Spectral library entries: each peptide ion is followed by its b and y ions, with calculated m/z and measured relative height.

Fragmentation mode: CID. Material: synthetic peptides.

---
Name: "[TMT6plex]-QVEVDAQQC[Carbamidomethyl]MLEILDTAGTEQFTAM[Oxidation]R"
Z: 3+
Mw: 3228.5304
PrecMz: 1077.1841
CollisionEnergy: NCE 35
mz: [322.154, 358.229, 393.191, 457.297, 494.239, 586.340, 641.308, 672.298, 685.408, 728.840, 769.366, 785.383, 800.435, 849.904, 871.472, 898.409, 906.446, 971.966, 999.531, 1056.478, 1127.589, 1180.040, 1215.559, 1228.563, 1287.620, 1322.606, 1343.590, 1387.128, 1418.661, 1436.662, 1456.674, 1531.745, 1660.787, 1698.800, 1773.871, 1886.955]
intensity: [1.0, 2.0, 5.0, 6.0, 11.0, 6.0, 14.0, 2.0, 14.0, 2.0, 16.0, 2.0, 6.0, 5.0, 10.0, 17.0, 4.0, 6.0, 26.0, 100.0, 28.0, 4.0, 3.0, 10.0, 7.0, 3.0, 11.0, 2.0, 12.0, 3.0, 6.0, 8.0, 8.0, 1.0, 6.0, 4.0]
ion: ["y(2)", "b(1)", "y(3)", "b(2)", "y(4)", "b(3)", "y(5)", "y(12) 2+", "b(4)", "y(13) 2+", "y(6)", "y(14) 2+", "b(5)", "y(15) 2+", "b(6)", "y(7)", "y(16) 2+", "y(17) 2+", "b(7)", "y(9)", "b(8)", "y(20) 2+", "y(21) 2+", "y(11)", "b(9)", "y(23) 2+", "y(12)", "y(24) 2+", "b(10)", "y(25) 2+", "y(13)", "b(11)", "b(12)", "y(15)", "b(13)", "b(14)"]

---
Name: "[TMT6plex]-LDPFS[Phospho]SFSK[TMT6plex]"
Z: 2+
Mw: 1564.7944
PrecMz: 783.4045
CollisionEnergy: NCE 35
mz: [343.254, 376.276, 432.707, 458.281, 463.308, 555.334, 610.376, 612.281, 697.408, 702.402, 864.407, 956.433, 1011.475, 1108.528, 1190.533, 1223.555]
intensity: [12.0, 14.0, 1.0, 100.0, 4.0, 1.0, 4.0, 8.0, 26.0, 30.0, 3.0, 9.0, 20.0, 34.0, 4.0, 3.0]
ion: ["b(1)", "y(1)", "y(5) 2+", "b(2)", "y(2)", "b(3)", "y(3)", "y(8) 2+", "y(4)", "b(4)", "y(5)", "b(6)", "y(6)", "y(7)", "b(8)", "y(8)"]

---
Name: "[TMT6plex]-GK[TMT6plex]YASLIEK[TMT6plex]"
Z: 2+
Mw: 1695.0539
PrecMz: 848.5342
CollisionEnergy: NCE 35
mz: [287.192, 376.276, 439.779, 483.295, 505.318, 539.837, 596.379, 618.402, 644.450, 660.900, 705.442, 731.486, 807.513, 818.518, 878.550, 889.556, 965.582, 1052.619, 1078.666, 1191.750, 1320.793, 1409.877]
intensity: [3.0, 70.0, 3.0, 4.0, 46.0, 15.0, 12.0, 37.0, 28.0, 28.0, 19.0, 19.0, 41.0, 38.0, 35.0, 30.0, 21.0, 37.0, 43.0, 50.0, 100.0, 3.0]
ion: ["b(1)", "y(1)", "b(4) 2+", "b(5) 2+", "y(2)", "b(6) 2+", "b(7) 2+", "y(3)", "b(2)", "b(8) 2+", "y(8) 2+", "y(4)", "b(3)", "y(5)", "b(4)", "y(6)", "b(5)", "y(7)", "b(6)", "b(7)", "b(8)", "y(8)"]

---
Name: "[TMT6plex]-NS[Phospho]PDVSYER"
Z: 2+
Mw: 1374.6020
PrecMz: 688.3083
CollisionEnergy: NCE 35
mz: [344.213, 467.225, 511.211, 554.257, 653.325, 723.291, 822.360, 865.405, 1201.498]
intensity: [5.0, 3.0, 13.0, 14.0, 51.0, 22.0, 10.0, 100.0, 4.0]
ion: ["b(1)", "y(3)", "b(2)", "y(4)", "y(5)", "b(4)", "b(5)", "y(7)", "b(8)"]

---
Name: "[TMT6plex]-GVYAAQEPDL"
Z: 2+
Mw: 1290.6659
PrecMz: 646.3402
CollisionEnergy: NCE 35
mz: [247.129, 344.182, 386.260, 473.224, 549.323, 601.283, 620.361, 672.320, 691.398, 743.357, 819.456, 906.420, 948.499, 1160.578]
intensity: [4.0, 57.0, 2.0, 14.0, 4.0, 8.0, 7.0, 3.0, 14.0, 3.0, 28.0, 1.0, 100.0, 2.0]
ion: ["y(2)", "y(3)", "b(2)", "y(4)", "b(3)", "y(5)", "b(4)", "y(6)", "b(5)", "y(7)", "b(6)", "y(8)", "b(7)", "b(9)"]

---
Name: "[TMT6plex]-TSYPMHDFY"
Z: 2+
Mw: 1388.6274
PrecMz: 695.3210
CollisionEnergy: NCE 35
mz: [418.250, 473.736, 531.250, 581.313, 604.784, 678.366, 809.406, 946.465, 1061.492]
intensity: [1.0, 10.0, 100.0, 19.0, 49.0, 2.0, 32.0, 6.0, 2.0]
ion: ["b(2)", "b(6) 2+", "b(7) 2+", "b(3)", "b(8) 2+", "b(4)", "b(5)", "b(6)", "b(7)"]

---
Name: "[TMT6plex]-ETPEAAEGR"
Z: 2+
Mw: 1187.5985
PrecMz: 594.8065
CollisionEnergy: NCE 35
mz: [175.119, 232.140, 359.213, 361.183, 365.180, 432.220, 460.260, 503.257, 557.313, 632.300, 686.356, 729.353, 757.393, 828.430, 830.400, 957.473, 1014.494]
intensity: [20.7, 58.6, 44.8, 6.9, 13.8, 27.6, 55.2, 79.3, 20.7, 17.2, 58.6, 51.7, 37.9, 41.4, 37.9, 100.0, 24.1]
ion: ["y(1)", "y(2)", "b(1)", "y(3)", "y(7) 2+", "y(4)", "b(2)", "y(5)", "b(3)", "y(6)", "b(4)", "y(7)", "b(5)", "b(6)", "y(8)", "b(7)", "b(8)"]

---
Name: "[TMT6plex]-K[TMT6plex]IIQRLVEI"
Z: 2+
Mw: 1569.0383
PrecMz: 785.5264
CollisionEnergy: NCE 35
mz: [471.331, 549.382, 587.428, 605.924, 629.398, 655.458, 700.512, 719.979, 757.457, 813.596, 870.541, 941.655, 983.625]
intensity: [3.2, 14.3, 9.5, 17.5, 3.2, 33.3, 6.3, 100.0, 7.9, 3.2, 6.3, 4.8, 9.5]
ion: ["b(4) 2+", "b(5) 2+", "b(1)", "b(6) 2+", "y(5)", "b(7) 2+", "b(2)", "b(8) 2+", "y(6)", "b(3)", "y(7)", "b(4)", "y(8)"]

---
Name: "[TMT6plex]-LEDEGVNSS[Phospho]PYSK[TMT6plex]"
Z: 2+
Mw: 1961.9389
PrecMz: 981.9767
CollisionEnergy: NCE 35
mz: [343.254, 376.276, 463.308, 472.297, 489.231, 546.252, 587.324, 626.371, 688.818, 716.366, 723.424, 773.388, 810.853, 872.456, 890.422, 986.499, 1073.531, 1091.497, 1240.530, 1247.587, 1376.630, 1491.657, 1500.646, 1587.678]
intensity: [4.0, 12.0, 13.0, 8.0, 2.0, 1.0, 45.0, 4.0, 3.0, 15.0, 100.0, 6.0, 4.0, 21.0, 5.0, 9.0, 7.0, 7.0, 2.0, 8.0, 7.0, 2.0, 4.0, 1.0]
ion: ["b(1)", "y(1)", "y(2)", "b(2)", "y(6) 2+", "y(7) 2+", "b(3)", "y(3)", "y(10) 2+", "b(4)", "y(4)", "b(5)", "y(12) 2+", "b(6)", "y(5)", "b(7)", "b(8)", "y(7)", "b(9)", "y(9)", "y(10)", "y(11)", "b(11)", "b(12)"]

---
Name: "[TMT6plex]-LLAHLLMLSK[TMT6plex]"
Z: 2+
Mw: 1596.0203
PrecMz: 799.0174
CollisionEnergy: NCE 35
mz: [343.254, 376.276, 389.263, 445.805, 456.338, 463.308, 467.304, 511.325, 527.375, 535.833, 567.867, 571.352, 576.392, 611.383, 627.894, 664.434, 707.432, 777.518, 820.516, 890.602, 933.600, 1021.643, 1070.659, 1134.727, 1141.696, 1221.759, 1254.781]
intensity: [16.0, 54.0, 1.0, 2.0, 22.0, 20.0, 2.0, 3.0, 27.0, 3.0, 3.0, 4.0, 21.0, 5.0, 4.0, 61.0, 30.0, 100.0, 35.0, 18.0, 19.0, 12.0, 28.0, 10.0, 19.0, 6.0, 11.0]
ion: ["b(1)", "y(1)", "b(5) 2+", "b(6) 2+", "b(2)", "y(2)", "y(6) 2+", "b(7) 2+", "b(3)", "y(7) 2+", "b(8) 2+", "y(8) 2+", "y(3)", "b(9) 2+", "y(9) 2+", "b(4)", "y(4)", "b(5)", "y(5)", "b(6)", "y(6)", "b(7)", "y(7)", "b(8)", "y(8)", "b(9)", "y(9)"]

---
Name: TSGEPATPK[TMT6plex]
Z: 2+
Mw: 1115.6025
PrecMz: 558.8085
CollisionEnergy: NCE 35
mz: [189.087, 246.108, 371.737, 375.151, 376.276, 436.258, 464.769, 472.204, 473.328, 508.285, 543.241, 574.376, 644.289, 645.413, 741.341, 742.466, 928.530]
intensity: [3.0, 1.0, 46.0, 30.0, 7.0, 3.0, 4.0, 9.0, 100.0, 5.0, 15.0, 19.0, 40.0, 11.0, 8.0, 93.0, 1.0]
ion: ["b(2)", "b(3)", "y(5) 2+", "b(4)", "y(1)", "y(6) 2+", "y(7) 2+", "b(5)", "y(2)", "y(8) 2+", "b(6)", "y(3)", "b(7)", "y(4)", "b(8)", "y(5)", "y(7)"]

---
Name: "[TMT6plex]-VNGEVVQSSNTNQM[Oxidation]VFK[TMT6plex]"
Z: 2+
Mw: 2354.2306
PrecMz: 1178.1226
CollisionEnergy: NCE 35
mz: [329.239, 376.276, 443.282, 500.303, 523.344, 622.413, 629.346, 700.856, 728.414, 764.885, 769.448, 827.482, 863.953, 897.507, 955.541, 956.985, 1011.549, 1042.573, 1112.597, 1129.605, 1226.640, 1243.648, 1313.672, 1344.696, 1400.704, 1458.739, 1528.763, 1586.797, 1627.831, 1726.900, 1733.833, 1832.901, 1912.964, 1979.969]
intensity: [3.0, 33.3, 12.1, 9.1, 42.4, 18.2, 60.6, 18.2, 84.9, 3.0, 6.1, 100.0, 9.1, 6.1, 87.9, 48.5, 15.1, 45.5, 24.2, 39.4, 15.1, 9.1, 30.3, 9.1, 54.5, 15.1, 39.4, 18.2, 18.2, 15.1, 9.1, 18.2, 3.0, 18.2]
ion: ["b(1)", "y(1)", "b(2)", "b(3)", "y(2)", "y(3)", "b(4)", "y(10) 2+", "b(5)", "y(11) 2+", "y(4)", "b(6)", "y(13) 2+", "y(5)", "b(7)", "y(15) 2+", "y(6)", "b(8)", "y(7)", "b(9)", "y(8)", "b(10)", "y(9)", "b(11)", "y(10)", "b(12)", "y(11)", "b(13)", "y(12)", "y(13)", "b(14)", "b(15)", "y(15)", "b(16)"]